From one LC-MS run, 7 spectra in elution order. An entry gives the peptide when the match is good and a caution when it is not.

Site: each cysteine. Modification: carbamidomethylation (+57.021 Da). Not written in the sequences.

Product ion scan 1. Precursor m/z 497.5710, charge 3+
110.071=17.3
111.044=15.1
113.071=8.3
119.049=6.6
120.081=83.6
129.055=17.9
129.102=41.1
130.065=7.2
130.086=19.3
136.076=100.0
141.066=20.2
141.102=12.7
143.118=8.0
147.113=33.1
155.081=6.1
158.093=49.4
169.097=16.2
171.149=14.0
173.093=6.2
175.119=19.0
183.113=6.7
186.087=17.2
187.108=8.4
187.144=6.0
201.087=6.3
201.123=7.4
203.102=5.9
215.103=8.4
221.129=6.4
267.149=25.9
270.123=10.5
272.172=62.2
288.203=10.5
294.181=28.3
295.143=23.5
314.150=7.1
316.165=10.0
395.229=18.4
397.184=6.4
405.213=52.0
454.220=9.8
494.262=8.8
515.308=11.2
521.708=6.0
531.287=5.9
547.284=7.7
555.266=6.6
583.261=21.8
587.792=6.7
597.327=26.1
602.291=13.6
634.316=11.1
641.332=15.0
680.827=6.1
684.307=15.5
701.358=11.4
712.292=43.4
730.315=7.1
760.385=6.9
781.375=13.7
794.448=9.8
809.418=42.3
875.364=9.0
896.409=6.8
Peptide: EWREEYTTTFK via the M+1 peak [high]
PTMs: none | Monoisotopic mass: 1488.6885 Da | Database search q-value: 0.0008 | Source protein: E2 ubiquitin-conjugating enzyme (NEMVEDRAFT_v1g167818, A7S8Q9)
Interpreted peaks:
110.071=17.3 [?]
111.044=15.1 [?]
113.071=8.3 [?]
119.049=6.6 [?]
120.081=83.6 [Imm-F]
129.055=17.9 [?]
129.102=41.1 [y1-H2O]
130.065=7.2 [?]
130.086=19.3 [y1-NH3]
136.076=100.0 [Imm-Y]
141.066=20.2 [?]
141.102=12.7 [?]
143.118=8.0 [?]
147.113=33.1 [y1]
155.081=6.1 [?]
158.093=49.4 [?]
169.097=16.2 [?]
171.149=14.0 [?]
173.093=6.2 [?]
175.119=19.0 [?]
183.113=6.7 [?]
186.087=17.2 [?]
187.108=8.4 [?]
187.144=6.0 [?]
201.087=6.3 [?]
201.123=7.4 [?]
203.102=5.9 [?]
215.103=8.4 [?]
221.129=6.4 [?]
267.149=25.9 [?]
270.123=10.5 [?]
272.172=62.2 [?]
288.203=10.5 [?]
294.181=28.3 [y2]
295.143=23.5 [?]
314.150=7.1 [?]
316.165=10.0 [?]
395.229=18.4 [y3]
397.184=6.4 [?]
405.213=52.0 [?]
454.220=9.8 [b3-H2O]
494.262=8.8 [?]
515.308=11.2 [?]
521.708=6.0 [?]
531.287=5.9 [?]
547.284=7.7 [?]
555.266=6.6 [?]
583.261=21.8 [b4-H2O]
587.792=6.7 [y9^2]
597.327=26.1 [y5]
602.291=13.6 [?]
634.316=11.1 [?]
641.332=15.0 [?]
680.827=6.1 [y10^2]
684.307=15.5 [?]
701.358=11.4 [?]
712.292=43.4 [?]
730.315=7.1 [b5]
760.385=6.9 [y6]
781.375=13.7 [?]
794.448=9.8 [?]
809.418=42.3 [?]
875.364=9.0 [b6-H2O]
896.409=6.8 [?]

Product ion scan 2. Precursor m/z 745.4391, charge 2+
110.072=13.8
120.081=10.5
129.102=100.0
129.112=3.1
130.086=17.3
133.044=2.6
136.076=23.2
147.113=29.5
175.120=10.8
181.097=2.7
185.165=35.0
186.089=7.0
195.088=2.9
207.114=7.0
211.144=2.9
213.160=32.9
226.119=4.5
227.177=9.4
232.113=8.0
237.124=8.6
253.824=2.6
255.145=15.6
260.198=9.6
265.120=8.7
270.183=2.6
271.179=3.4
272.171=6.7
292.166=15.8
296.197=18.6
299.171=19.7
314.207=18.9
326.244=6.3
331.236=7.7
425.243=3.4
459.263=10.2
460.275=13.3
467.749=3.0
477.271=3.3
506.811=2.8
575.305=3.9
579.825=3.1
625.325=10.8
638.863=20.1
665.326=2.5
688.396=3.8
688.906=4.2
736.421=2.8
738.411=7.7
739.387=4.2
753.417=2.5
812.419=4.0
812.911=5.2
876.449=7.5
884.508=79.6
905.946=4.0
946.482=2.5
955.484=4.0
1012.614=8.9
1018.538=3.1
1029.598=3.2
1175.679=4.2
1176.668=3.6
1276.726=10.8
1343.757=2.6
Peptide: IVTYKPLVDEAIK via the M+1 peak [high]
PTMs: none | Monoisotopic mass: 1487.8599 Da | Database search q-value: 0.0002 | Source protein: Acyl-CoA synthetase short-chain family member 3, mitochondrial (NEMVEDRAFT_v1g158601, A7RH51)
Interpreted peaks:
110.072=13.8 [?]
120.081=10.5 [?]
129.102=100.0 [y1-H2O]
129.112=3.1 [?]
130.086=17.3 [y1-NH3]
133.044=2.6 [?]
136.076=23.2 [Imm-Y]
147.113=29.5 [y1]
175.120=10.8 [?]
181.097=2.7 [?]
185.165=35.0 [a2]
186.089=7.0 [?]
195.088=2.9 [?]
207.114=7.0 [?]
211.144=2.9 [PL internal]
213.160=32.9 [b2]
226.119=4.5 [?]
227.177=9.4 [?]
232.113=8.0 [?]
237.124=8.6 [TY-CO internal]
253.824=2.6 [?]
255.145=15.6 [?]
260.198=9.6 [y2]
265.120=8.7 [TY internal]
270.183=2.6 [?]
271.179=3.4 [?]
272.171=6.7 [?]
292.166=15.8 [YK internal]
296.197=18.6 [b3-H2O]
299.171=19.7 [?]
314.207=18.9 [b3]
326.244=6.3 [?]
331.236=7.7 [y3]
425.243=3.4 [PLVD internal]
459.263=10.2 [b4-H2O]
460.275=13.3 [y4]
467.749=3.0 [?]
477.271=3.3 [b4]
506.811=2.8 [y9^2]
575.305=3.9 [y5]
579.825=3.1 [b10^2]
625.325=10.8 [PLVDEA internal]
638.863=20.1 [y11^2]
665.326=2.5 [?]
688.396=3.8 [y12^2]
688.906=4.2 [?]
736.421=2.8 [precursor-NH3^2]
738.411=7.7 [?]
739.387=4.2 [?]
753.417=2.5 [?]
812.419=4.0 [?]
812.911=5.2 [?]
876.449=7.5 [?]
884.508=79.6 [y8]
905.946=4.0 [?]
946.482=2.5 [?]
955.484=4.0 [?]
1012.614=8.9 [y9]
1018.538=3.1 [?]
1029.598=3.2 [b9]
1175.679=4.2 [y10]
1176.668=3.6 [?]
1276.726=10.8 [y11]
1343.757=2.6 [?]

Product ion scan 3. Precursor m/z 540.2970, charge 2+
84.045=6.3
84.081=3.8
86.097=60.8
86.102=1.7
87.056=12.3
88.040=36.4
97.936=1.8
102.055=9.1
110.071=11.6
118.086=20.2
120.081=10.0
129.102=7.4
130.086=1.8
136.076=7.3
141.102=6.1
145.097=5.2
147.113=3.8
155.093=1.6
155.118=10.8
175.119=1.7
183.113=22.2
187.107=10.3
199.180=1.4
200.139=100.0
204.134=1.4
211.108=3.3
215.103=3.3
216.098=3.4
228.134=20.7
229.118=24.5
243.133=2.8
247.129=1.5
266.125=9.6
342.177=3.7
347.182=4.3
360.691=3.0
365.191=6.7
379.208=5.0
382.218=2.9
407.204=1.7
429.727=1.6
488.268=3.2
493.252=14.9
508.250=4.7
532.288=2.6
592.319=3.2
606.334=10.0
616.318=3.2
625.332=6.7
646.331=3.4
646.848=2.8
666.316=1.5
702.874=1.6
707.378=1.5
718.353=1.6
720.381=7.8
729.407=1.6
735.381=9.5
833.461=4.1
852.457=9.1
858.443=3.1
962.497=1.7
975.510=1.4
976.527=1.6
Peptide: NINIHQLEV [high]
PTMs: none | Monoisotopic mass: 1078.5771 Da | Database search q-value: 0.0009 | Source protein: Vitellogenin (NEMVEDRAFT_v1g205229, A7S177)
Interpreted peaks:
84.045=6.3 [Imm-E-H2O]
84.081=3.8 [?]
86.097=60.8 [Imm-L/I]
86.102=1.7 [?]
87.056=12.3 [a1]
88.040=36.4 [?]
97.936=1.8 [?]
102.055=9.1 [Imm-E]
110.071=11.6 [Imm-H]
118.086=20.2 [y1]
120.081=10.0 [?]
129.102=7.4 [?]
130.086=1.8 [?]
136.076=7.3 [?]
141.102=6.1 [?]
145.097=5.2 [?]
147.113=3.8 [?]
155.093=1.6 [?]
155.118=10.8 [?]
175.119=1.7 [?]
183.113=22.2 [?]
187.107=10.3 [?]
199.180=1.4 [?]
200.139=100.0 [a2]
204.134=1.4 [?]
211.108=3.3 [b2-NH3]
215.103=3.3 [?]
216.098=3.4 [?]
228.134=20.7 [b2]
229.118=24.5 [y2-H2O]
243.133=2.8 [LE internal]
247.129=1.5 [y2]
266.125=9.6 [HQ internal]
342.177=3.7 [b3]
347.182=4.3 [?]
360.691=3.0 [b6^2]
365.191=6.7 [NIH internal]
379.208=5.0 [IHQ internal]
382.218=2.9 [?]
407.204=1.7 [?]
429.727=1.6 [?]
488.268=3.2 [y4]
493.252=14.9 [NIHQ internal]
508.250=4.7 [HQLE internal]
532.288=2.6 [?]
592.319=3.2 [b5]
606.334=10.0 [?]
616.318=3.2 [?]
625.332=6.7 [y5]
646.331=3.4 [?]
646.848=2.8 [?]
666.316=1.5 [?]
702.874=1.6 [?]
707.378=1.5 [?]
718.353=1.6 [?]
720.381=7.8 [b6]
729.407=1.6 [?]
735.381=9.5 [?]
833.461=4.1 [b7]
852.457=9.1 [y7]
858.443=3.1 [?]
962.497=1.7 [b8]
975.510=1.4 [?]
976.527=1.6 [?]

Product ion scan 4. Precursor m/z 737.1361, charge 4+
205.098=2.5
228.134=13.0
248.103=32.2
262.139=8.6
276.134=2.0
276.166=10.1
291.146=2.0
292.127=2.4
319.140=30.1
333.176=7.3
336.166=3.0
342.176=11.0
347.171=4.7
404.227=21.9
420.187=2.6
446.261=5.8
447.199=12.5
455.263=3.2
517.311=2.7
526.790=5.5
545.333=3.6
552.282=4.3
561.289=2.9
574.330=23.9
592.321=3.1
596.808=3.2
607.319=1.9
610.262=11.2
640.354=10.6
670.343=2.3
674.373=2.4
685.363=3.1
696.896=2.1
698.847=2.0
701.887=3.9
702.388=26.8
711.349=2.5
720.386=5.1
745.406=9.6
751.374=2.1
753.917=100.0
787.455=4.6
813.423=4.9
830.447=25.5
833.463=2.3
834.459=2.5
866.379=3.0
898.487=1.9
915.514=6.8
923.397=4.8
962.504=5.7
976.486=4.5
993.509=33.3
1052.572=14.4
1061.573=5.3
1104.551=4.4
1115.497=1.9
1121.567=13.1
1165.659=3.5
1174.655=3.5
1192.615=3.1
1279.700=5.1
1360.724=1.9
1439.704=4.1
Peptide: no reliable match

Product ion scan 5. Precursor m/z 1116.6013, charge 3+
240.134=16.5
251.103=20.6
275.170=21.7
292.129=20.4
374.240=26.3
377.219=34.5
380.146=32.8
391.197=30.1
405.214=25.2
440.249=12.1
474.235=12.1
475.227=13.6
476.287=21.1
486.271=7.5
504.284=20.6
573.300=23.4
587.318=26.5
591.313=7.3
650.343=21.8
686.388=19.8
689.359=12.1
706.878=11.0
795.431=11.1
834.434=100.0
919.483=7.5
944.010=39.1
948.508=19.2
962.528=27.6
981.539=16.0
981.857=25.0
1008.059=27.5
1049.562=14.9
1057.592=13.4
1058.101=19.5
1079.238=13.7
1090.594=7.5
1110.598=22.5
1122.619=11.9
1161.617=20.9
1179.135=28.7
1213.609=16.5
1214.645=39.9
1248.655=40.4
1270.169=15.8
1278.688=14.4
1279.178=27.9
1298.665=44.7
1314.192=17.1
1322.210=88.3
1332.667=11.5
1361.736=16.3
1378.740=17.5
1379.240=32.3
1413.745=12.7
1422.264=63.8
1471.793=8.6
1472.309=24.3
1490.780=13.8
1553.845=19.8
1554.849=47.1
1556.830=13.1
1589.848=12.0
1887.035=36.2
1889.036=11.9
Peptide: LSGFVSISQANEVKPSIVEISAQKPSFEVGAK via the M+1 peak [high]
PTMs: none | Monoisotopic mass: 3345.7820 Da | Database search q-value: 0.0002 | Source protein: Anamorsin homolog (v1g167244, A7S710)
Interpreted peaks:
240.134=16.5 [b3-H2O]
251.103=20.6 [?]
275.170=21.7 [y3]
292.129=20.4 [SGF internal]
374.240=26.3 [y4]
377.219=34.5 [a4]
380.146=32.8 [?]
391.197=30.1 [SGFV internal]
405.214=25.2 [b4]
440.249=12.1 [?]
474.235=12.1 [?]
475.227=13.6 [?]
476.287=21.1 [a5]
486.271=7.5 [b5-H2O]
504.284=20.6 [b5]
573.300=23.4 [b6-H2O]
587.318=26.5 [?]
591.313=7.3 [b6]
650.343=21.8 [y6]
686.388=19.8 [b7-H2O]
689.359=12.1 [?]
706.878=11.0 [?]
795.431=11.1 [y15^2]
834.434=100.0 [y8]
919.483=7.5 [b9]
944.010=39.1 [y18^2]
948.508=19.2 [?]
962.528=27.6 [y9]
981.539=16.0 [?]
981.857=25.0 [?]
1008.059=27.5 [y19^2]
1049.562=14.9 [y30^3]
1057.592=13.4 [y20^2]
1058.101=19.5 [y20^2 iso1]
1079.238=13.7 [?]
1090.594=7.5 [y10]
1110.598=22.5 [precursor-NH3^3]
1122.619=11.9 [?]
1161.617=20.9 [y11]
1179.135=28.7 [y22^2]
1213.609=16.5 [?]
1214.645=39.9 [y23^2]
1248.655=40.4 [y12]
1270.169=15.8 [y24-NH3^2]
1278.688=14.4 [y24^2]
1279.178=27.9 [y24^2 iso1]
1298.665=44.7 [?]
1314.192=17.1 [?]
1322.210=88.3 [y25^2]
1332.667=11.5 [b13]
1361.736=16.3 [y13]
1378.740=17.5 [y26^2]
1379.240=32.3 [y26^2 iso1]
1413.745=12.7 [b27-H2O^2]
1422.264=63.8 [y27^2]
1471.793=8.6 [y28^2]
1472.309=24.3 [?]
1490.780=13.8 [y14]
1553.845=19.8 [?]
1554.849=47.1 [?]
1556.830=13.1 [b30-NH3^2]
1589.848=12.0 [y15]
1887.035=36.2 [y18]
1889.036=11.9 [?]

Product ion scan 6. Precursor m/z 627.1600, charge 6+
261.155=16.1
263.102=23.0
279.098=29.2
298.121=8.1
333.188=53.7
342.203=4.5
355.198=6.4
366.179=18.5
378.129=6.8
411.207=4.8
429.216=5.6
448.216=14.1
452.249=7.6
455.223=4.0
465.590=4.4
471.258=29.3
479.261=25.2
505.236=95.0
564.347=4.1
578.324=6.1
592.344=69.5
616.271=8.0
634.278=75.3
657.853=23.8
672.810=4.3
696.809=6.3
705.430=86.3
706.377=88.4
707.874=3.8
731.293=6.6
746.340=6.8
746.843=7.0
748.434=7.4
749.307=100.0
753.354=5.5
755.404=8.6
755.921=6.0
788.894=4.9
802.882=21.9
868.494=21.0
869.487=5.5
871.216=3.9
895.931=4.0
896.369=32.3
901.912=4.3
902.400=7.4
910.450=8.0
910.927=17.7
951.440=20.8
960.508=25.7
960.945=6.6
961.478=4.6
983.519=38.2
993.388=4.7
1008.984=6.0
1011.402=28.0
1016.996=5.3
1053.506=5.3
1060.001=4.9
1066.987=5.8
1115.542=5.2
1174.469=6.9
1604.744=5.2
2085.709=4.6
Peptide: TIVGSVSEFCLHHTHIPMSIVPPEKPDGLGFINK via the M+1 peak [low]
Interpreted peaks:
261.155=16.1 [y2]
263.102=23.0 [?]
279.098=29.2 [?]
298.121=8.1 [?]
333.188=53.7 [?]
342.203=4.5 [?]
355.198=6.4 [?]
366.179=18.5 [?]
378.129=6.8 [?]
411.207=4.8 [?]
429.216=5.6 [?]
448.216=14.1 [?]
452.249=7.6 [?]
455.223=4.0 [?]
465.590=4.4 [?]
471.258=29.3 [y13^3]
479.261=25.2 [?]
505.236=95.0 [?]
564.347=4.1 [?]
578.324=6.1 [y5]
592.344=69.5 [?]
616.271=8.0 [?]
634.278=75.3 [?]
657.853=23.8 [y12^2]
672.810=4.3 [?]
696.809=6.3 [?]
705.430=86.3 [?]
706.377=88.4 [y13^2]
707.874=3.8 [?]
731.293=6.6 [?]
746.340=6.8 [?]
746.843=7.0 [?]
748.434=7.4 [y7]
749.307=100.0 [?]
753.354=5.5 [?]
755.404=8.6 [b8-H2O]
755.921=6.0 [y14^2]
788.894=4.9 [?]
802.882=21.9 [?]
868.494=21.0 [?]
869.487=5.5 [?]
871.216=3.9 [?]
895.931=4.0 [?]
896.369=32.3 [?]
901.912=4.3 [?]
902.400=7.4 [?]
910.450=8.0 [?]
910.927=17.7 [?]
951.440=20.8 [?]
960.508=25.7 [y9]
960.945=6.6 [?]
961.478=4.6 [?]
983.519=38.2 [?]
993.388=4.7 [?]
1008.984=6.0 [?]
1011.402=28.0 [?]
1016.996=5.3 [?]
1053.506=5.3 [?]
1060.001=4.9 [?]
1066.987=5.8 [?]
1115.542=5.2 [?]
1174.469=6.9 [?]
1604.744=5.2 [?]
2085.709=4.6 [?]

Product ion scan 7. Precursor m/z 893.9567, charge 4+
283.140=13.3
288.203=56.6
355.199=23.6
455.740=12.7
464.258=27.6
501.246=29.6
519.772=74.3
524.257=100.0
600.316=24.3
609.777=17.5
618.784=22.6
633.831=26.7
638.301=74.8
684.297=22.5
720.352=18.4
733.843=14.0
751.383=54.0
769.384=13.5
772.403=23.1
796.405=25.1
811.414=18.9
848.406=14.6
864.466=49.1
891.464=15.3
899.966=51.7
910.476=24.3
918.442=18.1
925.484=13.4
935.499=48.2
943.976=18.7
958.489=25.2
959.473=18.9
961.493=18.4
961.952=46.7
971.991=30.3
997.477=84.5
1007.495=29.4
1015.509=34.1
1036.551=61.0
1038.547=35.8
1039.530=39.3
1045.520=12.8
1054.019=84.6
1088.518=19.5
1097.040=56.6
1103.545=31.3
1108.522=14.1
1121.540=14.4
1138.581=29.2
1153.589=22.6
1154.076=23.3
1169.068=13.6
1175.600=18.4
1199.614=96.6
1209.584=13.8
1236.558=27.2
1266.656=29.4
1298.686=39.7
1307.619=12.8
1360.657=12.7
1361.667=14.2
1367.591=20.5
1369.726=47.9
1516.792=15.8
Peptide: LDPEKWGVNVQIYSGSPANFAVYTALLNPHDR via the M+1 peak [high]
PTMs: none | Monoisotopic mass: 3570.7896 Da | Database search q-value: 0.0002 | Source protein: Serine hydroxymethyltransferase (NEMVEDRAFT_v1g129467, A7SS63)
Interpreted peaks:
283.140=13.3 [PAN internal]
288.203=56.6 [?]
355.199=23.6 [PEK internal]
455.740=12.7 [?]
464.258=27.6 [?]
501.246=29.6 [EKWG internal]
519.772=74.3 [?]
524.257=100.0 [y4]
600.316=24.3 [y10^2]
609.777=17.5 [?]
618.784=22.6 [?]
633.831=26.7 [b11^2]
638.301=74.8 [y5]
684.297=22.5 [?]
720.352=18.4 [?]
733.843=14.0 [?]
751.383=54.0 [y6]
769.384=13.5 [b6]
772.403=23.1 [?]
796.405=25.1 [?]
811.414=18.9 [?]
848.406=14.6 [?]
864.466=49.1 [y7]
891.464=15.3 [y16-NH3^2]
899.966=51.7 [y16^2]
910.476=24.3 [?]
918.442=18.1 [?]
925.484=13.4 [b8]
935.499=48.2 [y8]
943.976=18.7 [?]
958.489=25.2 [?]
959.473=18.9 [?]
961.493=18.4 [?]
961.952=46.7 [?]
971.991=30.3 [y18^2]
997.477=84.5 [?]
1007.495=29.4 [?]
1015.509=34.1 [y19^2]
1036.551=61.0 [y9]
1038.547=35.8 [?]
1039.530=39.3 [b9]
1045.520=12.8 [?]
1054.019=84.6 [?]
1088.518=19.5 [y20-NH3^2]
1097.040=56.6 [y20^2]
1103.545=31.3 [?]
1108.522=14.1 [?]
1121.540=14.4 [?]
1138.581=29.2 [b10]
1153.589=22.6 [y21^2]
1154.076=23.3 [?]
1169.068=13.6 [?]
1175.600=18.4 [?]
1199.614=96.6 [y10]
1209.584=13.8 [?]
1236.558=27.2 [?]
1266.656=29.4 [b11]
1298.686=39.7 [y11]
1307.619=12.8 [?]
1360.657=12.7 [?]
1361.667=14.2 [?]
1367.591=20.5 [?]
1369.726=47.9 [y12]
1516.792=15.8 [y13]

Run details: Sample source (organism): Nematostella vectensis. The digesting enzyme was trypsin. Data were collected with HCD fragmentation on Q Exactive.